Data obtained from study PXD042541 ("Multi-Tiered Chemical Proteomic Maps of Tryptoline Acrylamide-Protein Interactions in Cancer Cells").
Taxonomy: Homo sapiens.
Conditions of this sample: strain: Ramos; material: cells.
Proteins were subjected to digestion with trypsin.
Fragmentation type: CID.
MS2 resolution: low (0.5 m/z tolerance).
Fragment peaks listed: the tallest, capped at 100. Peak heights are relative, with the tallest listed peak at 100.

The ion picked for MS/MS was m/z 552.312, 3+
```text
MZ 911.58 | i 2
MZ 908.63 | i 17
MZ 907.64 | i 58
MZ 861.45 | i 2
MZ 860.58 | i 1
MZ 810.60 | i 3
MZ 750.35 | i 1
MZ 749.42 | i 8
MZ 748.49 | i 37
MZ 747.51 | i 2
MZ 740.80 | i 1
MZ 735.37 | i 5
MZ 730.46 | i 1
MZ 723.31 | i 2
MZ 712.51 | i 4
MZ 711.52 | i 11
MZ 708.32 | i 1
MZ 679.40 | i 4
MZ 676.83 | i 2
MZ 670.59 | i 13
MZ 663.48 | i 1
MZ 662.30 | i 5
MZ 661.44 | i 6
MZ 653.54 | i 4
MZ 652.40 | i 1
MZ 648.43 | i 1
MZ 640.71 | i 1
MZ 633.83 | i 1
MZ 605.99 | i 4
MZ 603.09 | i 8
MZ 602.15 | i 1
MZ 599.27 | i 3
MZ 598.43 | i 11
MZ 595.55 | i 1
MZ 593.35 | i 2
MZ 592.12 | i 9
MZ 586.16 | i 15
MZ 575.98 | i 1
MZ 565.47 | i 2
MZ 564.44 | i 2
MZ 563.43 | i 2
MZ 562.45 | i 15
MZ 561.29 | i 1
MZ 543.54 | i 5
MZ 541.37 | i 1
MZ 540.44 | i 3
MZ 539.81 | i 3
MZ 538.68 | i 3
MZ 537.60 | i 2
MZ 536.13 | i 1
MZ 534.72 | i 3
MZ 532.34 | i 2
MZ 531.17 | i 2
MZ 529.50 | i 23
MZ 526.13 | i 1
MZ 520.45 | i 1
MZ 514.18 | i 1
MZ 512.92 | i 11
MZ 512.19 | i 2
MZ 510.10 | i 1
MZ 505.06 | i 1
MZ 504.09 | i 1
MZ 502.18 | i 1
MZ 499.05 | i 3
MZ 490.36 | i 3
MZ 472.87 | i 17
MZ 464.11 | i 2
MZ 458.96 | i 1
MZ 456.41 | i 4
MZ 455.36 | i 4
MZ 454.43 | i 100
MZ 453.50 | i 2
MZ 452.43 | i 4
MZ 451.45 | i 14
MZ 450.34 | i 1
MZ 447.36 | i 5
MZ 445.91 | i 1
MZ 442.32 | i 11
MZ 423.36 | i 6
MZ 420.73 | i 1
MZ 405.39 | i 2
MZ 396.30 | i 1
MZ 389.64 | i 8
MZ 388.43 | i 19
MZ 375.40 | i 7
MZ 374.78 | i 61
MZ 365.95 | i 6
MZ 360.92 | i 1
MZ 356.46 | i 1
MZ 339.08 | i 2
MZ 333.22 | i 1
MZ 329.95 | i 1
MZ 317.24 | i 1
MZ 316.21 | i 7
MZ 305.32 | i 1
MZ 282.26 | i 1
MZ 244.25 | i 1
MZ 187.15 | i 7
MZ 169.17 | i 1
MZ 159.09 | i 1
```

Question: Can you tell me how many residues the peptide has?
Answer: A total of 11 residues.

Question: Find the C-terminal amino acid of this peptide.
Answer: That is arginine (R).

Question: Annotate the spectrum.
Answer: 454.43 = y(7)^2+, 374.78 = b(4)^2+, 907.64 = y(7), 748.49 = b(4), 529.50 = b(7)^2+, 472.87 = b(6)^2+, 908.63 = y(7) isotope, 451.45 = y(3), 670.59 = y(8)^2+, 711.52 = y(5), 598.43 = y(4), 749.42 = b(4) isotope, 603.09 = b(8)^2+, 187.15 = b(2), 316.21 = b(3), 423.36 = b(5)^2+, 452.43 = y(3) isotope, 712.51 = y(5) isotope, 599.27 = y(4) isotope, 810.60 = y(6)

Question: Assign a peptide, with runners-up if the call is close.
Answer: DAEK(+304.21)PVLFFER (prob. 99%)

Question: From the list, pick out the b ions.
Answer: b2, b3, b4, b5, b6, b7 and b8.